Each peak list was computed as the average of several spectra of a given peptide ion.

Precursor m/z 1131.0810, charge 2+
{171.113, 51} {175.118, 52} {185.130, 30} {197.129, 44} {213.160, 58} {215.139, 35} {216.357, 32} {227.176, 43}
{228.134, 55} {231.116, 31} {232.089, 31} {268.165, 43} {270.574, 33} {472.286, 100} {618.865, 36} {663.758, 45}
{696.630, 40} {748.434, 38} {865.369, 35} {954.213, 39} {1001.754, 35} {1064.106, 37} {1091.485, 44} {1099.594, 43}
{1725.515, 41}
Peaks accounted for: 175.118 is y1; 472.286 is y4; 748.434 is y6; 171.113 is b2
Candidate peptides:
  GIN(+0.98)EDLSLEEVAEIYLPLSR	60%

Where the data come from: Species of origin: Escherichia coli. MS2 fragmentation method: HCD.